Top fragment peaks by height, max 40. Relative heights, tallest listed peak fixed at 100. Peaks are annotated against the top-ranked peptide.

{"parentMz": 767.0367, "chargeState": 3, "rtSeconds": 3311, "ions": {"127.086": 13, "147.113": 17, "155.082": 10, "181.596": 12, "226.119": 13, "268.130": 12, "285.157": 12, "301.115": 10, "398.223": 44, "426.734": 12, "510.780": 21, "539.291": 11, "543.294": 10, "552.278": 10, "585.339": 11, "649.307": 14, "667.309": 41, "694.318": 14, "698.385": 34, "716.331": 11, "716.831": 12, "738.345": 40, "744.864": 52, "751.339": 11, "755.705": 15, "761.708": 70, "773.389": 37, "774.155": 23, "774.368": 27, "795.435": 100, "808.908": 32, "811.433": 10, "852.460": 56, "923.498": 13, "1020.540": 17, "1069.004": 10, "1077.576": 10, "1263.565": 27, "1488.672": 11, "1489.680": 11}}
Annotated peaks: -
Ranked matches: none found
Precursor neutral mass: 2298.088 Da

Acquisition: Source species: Homo sapiens. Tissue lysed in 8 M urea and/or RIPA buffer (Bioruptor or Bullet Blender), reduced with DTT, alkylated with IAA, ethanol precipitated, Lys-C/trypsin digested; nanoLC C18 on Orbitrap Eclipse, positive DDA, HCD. Conditions of this sample: material: sural nerve tissue, fresh frozen; extract: RIPA buffer then 8 M urea, Bullet Blender; dose: 10000 µg tissue. Digestion of the proteins employed trypsin. Acquired on Orbitrap Eclipse with HCD.